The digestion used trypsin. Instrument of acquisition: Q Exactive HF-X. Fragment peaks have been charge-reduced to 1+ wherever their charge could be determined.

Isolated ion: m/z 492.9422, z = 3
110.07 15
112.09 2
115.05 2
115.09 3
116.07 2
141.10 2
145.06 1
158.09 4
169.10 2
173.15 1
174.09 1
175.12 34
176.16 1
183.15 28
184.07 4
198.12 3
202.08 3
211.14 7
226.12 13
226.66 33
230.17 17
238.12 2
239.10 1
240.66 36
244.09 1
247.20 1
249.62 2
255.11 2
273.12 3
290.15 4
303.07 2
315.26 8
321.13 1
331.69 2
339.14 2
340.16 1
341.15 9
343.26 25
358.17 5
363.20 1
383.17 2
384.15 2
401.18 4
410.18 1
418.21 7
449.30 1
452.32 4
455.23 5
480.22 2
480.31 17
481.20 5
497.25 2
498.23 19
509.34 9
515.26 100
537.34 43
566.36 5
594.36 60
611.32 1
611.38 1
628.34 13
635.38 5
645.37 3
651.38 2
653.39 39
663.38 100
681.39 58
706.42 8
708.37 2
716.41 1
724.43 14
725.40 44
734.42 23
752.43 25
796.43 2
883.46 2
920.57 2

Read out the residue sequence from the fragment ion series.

A precursor at m/z 492.9422 with charge 3+ means a neutral mass of 1475.805 Da.

y ladder as read from the C-terminus, with water plus a proton (19.018) as the base:
y1 175.12: +156.10 = R
y2 290.15: +115.03 = D
y3 418.21: +128.06 = Q
y4 515.26: +97.05 = P
y5 628.34: +113.08 = L/I
y6 725.40: +97.06 = P
y7 796.43: +71.03 = A
y8 883.46: +87.03 = S
The last y ion falls 593.35 short of MH+, which corresponds to an open gap

b ladder, read from the N-terminal end, beginning with a proton (1.007):
b1 343.26: +342.25 = L/I with the terminal +229.16
b2 480.31: +137.05 = H
b3 537.34: +57.03 = G
b4 594.36: +57.02 = G
b5 681.39: +87.03 = S
b6 752.43: +71.04 = A

The matching peptide is [TMT6plex]-LHGGSAPLPQDR; 1475.805 Da is its calculated mass. Telling L from I takes more than these masses.

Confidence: 0.99
Fragment matches: y4 (515.26), b5-H2O (663.38), b4 (594.36), b5 (681.39), y6 (725.40), b3 (537.34), a5 (653.39), b2^2+ (240.66), y1 (175.12), internal PL-CO (183.15), b6 (752.43), b1 (343.26), b6-H2O (734.42), y4-NH3 (498.23), cleaved tag (230.17), b2 (480.31), imm. H (110.07), a6 (724.43), internal PQ (226.12), y5 (628.34), internal PQD (341.15), a3 (509.34), a1 (315.26), y3 (418.21), internal PL (211.14), a4 (566.36), y2 (290.15), a2 (452.32), internal GGS-H2O (184.07), y3-NH3 (401.18), y1-NH3 (158.09), internal PQ-CO (198.12), internal GGS (202.08), y2-NH3 (273.12), y7 (796.43), internal AP (169.10), imm. R-NH3 (112.09), internal HGGS (339.14), y6-NH3 (708.37), y4-H2O (497.25), internal AP-CO (141.10), internal GG (115.05), y8 (883.46), y4-NH3^2+ (249.62), y6^2+ (363.20), internal QD (244.09), internal GS (145.06), y5-NH3 (611.32)